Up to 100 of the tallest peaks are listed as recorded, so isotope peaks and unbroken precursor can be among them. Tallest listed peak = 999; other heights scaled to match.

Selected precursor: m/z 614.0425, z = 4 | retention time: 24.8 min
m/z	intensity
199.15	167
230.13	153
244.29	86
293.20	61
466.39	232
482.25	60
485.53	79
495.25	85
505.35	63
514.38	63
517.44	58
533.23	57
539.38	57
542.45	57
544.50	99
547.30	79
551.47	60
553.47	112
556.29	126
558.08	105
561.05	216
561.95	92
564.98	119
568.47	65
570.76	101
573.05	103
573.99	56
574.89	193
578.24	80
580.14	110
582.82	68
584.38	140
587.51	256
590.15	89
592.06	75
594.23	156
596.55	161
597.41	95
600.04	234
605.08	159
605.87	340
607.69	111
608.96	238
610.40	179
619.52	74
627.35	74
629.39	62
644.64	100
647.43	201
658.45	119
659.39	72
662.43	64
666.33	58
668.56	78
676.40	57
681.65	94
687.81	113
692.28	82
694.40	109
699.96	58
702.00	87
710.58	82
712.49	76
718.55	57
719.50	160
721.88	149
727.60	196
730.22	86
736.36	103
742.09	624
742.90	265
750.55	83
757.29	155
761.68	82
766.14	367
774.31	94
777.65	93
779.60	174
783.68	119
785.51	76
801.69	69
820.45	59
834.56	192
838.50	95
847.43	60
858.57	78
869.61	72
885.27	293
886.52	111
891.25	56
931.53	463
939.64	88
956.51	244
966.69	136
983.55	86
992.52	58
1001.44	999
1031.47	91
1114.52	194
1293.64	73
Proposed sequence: TQYEYTHPGKTTDPGDDTVISK
Probability correct: 0.99
PTMs: none; Molecular formula: C106H161N27O40; Explained intensity: 21%; Bond coverage: 9 of 21; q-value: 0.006; Measured neutral mass: 2452.141 Da; Order not fixed by the main ion series: T1-Q2, T6-H7, P8-G9, K10-D13, P14-D16, T18-K22
Fragment annotation:
y20^3: 742.09
y9: 931.53
y15^2: 766.14
y17^2: 885.27
y9^2: 466.39
y8 or y16^2: 834.56
b2: 230.13
y18^2: 966.69
y19^2: 1031.47
y5: 547.30
y6: 662.43
b9^2: 539.38

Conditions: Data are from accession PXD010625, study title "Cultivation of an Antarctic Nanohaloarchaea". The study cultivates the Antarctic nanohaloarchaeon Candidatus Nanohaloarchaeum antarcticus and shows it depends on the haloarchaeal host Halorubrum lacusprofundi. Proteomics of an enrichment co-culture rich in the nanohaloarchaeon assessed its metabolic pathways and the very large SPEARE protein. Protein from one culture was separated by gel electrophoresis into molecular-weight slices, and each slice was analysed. Sample conditions: run type: fraction series; organism: Candidatus Nanohaloarchaeum antarcticus with Halorubrum lacusprofundi (enrichment co-culture); material: cells (whole cell protein extract); extract: SDS-PAGE gel slice, in-gel trypsin digest; fraction: gel slice 52-95 kDa. Digestion: trypsin. The peptides were measured on Orbitrap Fusion Lumos. Fragment masses are of low resolution, good to about 0.5 m/z.